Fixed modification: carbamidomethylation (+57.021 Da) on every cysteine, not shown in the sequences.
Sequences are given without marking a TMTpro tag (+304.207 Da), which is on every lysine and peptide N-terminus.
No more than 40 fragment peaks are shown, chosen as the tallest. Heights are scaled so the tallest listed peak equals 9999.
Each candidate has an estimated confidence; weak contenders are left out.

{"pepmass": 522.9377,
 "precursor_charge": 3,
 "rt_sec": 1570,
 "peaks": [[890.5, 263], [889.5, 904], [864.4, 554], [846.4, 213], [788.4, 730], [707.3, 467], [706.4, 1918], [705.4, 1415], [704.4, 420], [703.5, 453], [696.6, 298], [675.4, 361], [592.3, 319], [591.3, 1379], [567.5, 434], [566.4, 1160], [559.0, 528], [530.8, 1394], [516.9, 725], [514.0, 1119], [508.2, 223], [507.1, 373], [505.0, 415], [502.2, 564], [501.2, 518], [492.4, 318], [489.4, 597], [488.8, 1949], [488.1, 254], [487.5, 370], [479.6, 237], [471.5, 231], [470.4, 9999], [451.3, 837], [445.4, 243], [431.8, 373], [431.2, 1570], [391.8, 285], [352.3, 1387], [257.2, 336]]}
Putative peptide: NGDDGTHDK (confidence 98%)
Formula: C52[13C]14H105N15[15N]4O24
Precursor error: -1.2 ppm
Explained intensity: 38%
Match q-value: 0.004
Organism: Homo sapiens
Precursor neutral mass: 1565.791 Da
Order taken from the database: N1-D3, G5-T6
What each peak is:
m/z 352.3: y3^2
m/z 431.2: y5^2
m/z 451.3: y1
m/z 488.8: y6^2
m/z 501.2: b7^2
m/z 559.0: b8^2
m/z 566.4: y2
m/z 567.5: y2 13C
m/z 591.3: b3
m/z 592.3: b3 13C
m/z 703.5: y3
m/z 706.4: b4
m/z 707.3: b4 13C
m/z 846.4: b6-18
m/z 864.4: b6

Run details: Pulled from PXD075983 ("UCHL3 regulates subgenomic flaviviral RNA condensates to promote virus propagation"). Sample origin: Homo sapiens. Biotin-labelled proteins captured on streptavidin magnetic beads, eluted by boiling, digested, TMT labelled, peptides fractionated; LC-MS/MS on Q Exactive Orbitrap. Conditions of this sample: strain: HEK293; material: streptavidin pulldown of cell lysate; extract: biotinylated proteins (BASU proximity labelling, streptavidin enrichment); mixed conditions: ZIKV sfRNA-BoxB or control RNA motif, Zika virus or mock infection. Digestion was done with trypsin. Spectra from Q Exactive HF, fragmentation method CID. Fragments were measured at unit resolution, so match them within 0.5 m/z.